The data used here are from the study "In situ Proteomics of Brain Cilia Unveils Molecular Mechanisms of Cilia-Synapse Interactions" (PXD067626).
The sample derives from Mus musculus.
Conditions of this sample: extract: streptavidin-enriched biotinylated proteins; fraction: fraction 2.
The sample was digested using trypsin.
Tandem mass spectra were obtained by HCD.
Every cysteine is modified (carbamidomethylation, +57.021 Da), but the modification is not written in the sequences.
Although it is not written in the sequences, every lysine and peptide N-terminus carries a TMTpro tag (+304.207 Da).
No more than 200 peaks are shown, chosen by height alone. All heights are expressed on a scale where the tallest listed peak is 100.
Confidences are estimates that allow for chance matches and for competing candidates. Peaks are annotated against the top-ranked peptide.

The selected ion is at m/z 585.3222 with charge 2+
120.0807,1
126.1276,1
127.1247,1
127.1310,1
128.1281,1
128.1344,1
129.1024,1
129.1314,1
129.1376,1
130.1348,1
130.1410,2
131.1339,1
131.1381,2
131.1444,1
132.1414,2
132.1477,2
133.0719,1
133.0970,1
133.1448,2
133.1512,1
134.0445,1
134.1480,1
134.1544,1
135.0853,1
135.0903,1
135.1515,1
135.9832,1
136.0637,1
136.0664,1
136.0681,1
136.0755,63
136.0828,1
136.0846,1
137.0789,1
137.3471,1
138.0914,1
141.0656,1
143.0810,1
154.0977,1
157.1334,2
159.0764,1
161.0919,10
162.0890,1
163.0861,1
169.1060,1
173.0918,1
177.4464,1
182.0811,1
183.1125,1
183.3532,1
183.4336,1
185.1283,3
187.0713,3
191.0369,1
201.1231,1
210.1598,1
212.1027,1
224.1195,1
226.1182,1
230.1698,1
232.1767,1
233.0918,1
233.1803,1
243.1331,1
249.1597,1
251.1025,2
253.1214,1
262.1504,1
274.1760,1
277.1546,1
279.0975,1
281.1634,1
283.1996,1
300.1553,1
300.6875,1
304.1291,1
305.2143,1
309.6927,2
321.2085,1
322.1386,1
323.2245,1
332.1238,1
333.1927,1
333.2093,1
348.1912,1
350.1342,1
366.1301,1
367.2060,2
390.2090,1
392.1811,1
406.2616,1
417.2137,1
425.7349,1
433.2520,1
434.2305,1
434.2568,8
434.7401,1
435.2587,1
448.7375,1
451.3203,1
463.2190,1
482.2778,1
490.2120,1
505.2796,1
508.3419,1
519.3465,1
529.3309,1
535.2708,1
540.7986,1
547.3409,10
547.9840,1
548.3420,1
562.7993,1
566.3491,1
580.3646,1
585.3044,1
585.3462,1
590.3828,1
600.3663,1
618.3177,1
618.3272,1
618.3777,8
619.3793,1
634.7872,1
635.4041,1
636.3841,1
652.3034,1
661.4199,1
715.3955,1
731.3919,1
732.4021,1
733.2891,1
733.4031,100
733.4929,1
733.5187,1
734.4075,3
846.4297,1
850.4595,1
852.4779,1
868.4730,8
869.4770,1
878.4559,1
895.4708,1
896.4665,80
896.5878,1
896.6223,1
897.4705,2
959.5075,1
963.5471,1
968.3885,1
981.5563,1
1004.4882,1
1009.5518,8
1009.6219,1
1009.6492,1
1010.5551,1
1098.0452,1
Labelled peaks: [(161.0919, "y2"), (274.1760, "y3"), (434.2568, "b1"), (547.3409, "b2"), (618.3777, "b3"), (733.4031, "b4"), (896.4665, "b5"), (1009.5518, "b6"), (143.0810, "y2-H2O"), (529.3309, "b2-H2O"), (600.3663, "b3-H2O"), (715.3955, "b4-H2O"), (878.4559, "b5-H2O"), (406.2616, "a1"), (519.3465, "a2"), (590.3828, "a3"), (868.4730, "a5"), (981.5563, "a6"), (157.1334, "int. IA-CO"), (159.0764, "int. AD-CO"), (185.1283, "int. IA"), (187.0713, "int. AD"), (249.1597, "int. YL-CO"), (251.1025, "int. DY-CO"), (277.1546, "int. YL"), (279.0975, "int. DY"), (300.1553, "int. IAD"), (348.1912, "int. YLA"), (350.1342, "int. ADY"), (392.1811, "int. DYL"), (463.2190, "int. IADY"), (136.0755, "imm Y"), (305.2143, "tag ion"), (126.1276, "reporter ion"), (127.1247, "reporter ion"), (127.1310, "reporter ion"), (128.1281, "reporter ion"), (128.1344, "reporter ion"), (129.1314, "reporter ion"), (129.1376, "reporter ion"), (130.1348, "reporter ion"), (130.1410, "reporter ion"), (131.1339, "reporter ion"), (131.1381, "reporter ion"), (131.1444, "reporter ion"), (132.1414, "reporter ion"), (132.1477, "reporter ion"), (133.1448, "reporter ion"), (133.1512, "reporter ion"), (134.1480, "reporter ion"), (134.1544, "reporter ion"), (135.1515, "reporter ion"), (137.0789, "imm Y isotope"), (435.2587, "b1 isotope"), (548.3420, "b2 isotope"), (619.3793, "b3 isotope"), (734.4075, "b4 isotope"), (869.4770, "a5 isotope"), (897.4705, "b5 isotope"), (1010.5551, "b6 isotope")]
Possible peptides:
1. EIADYLAA (confidence 99%)
Mods: only the fixed ones
Explained intensity: 93%
Protein's organism: Mus musculus
Specificity: one end was not made by the enzyme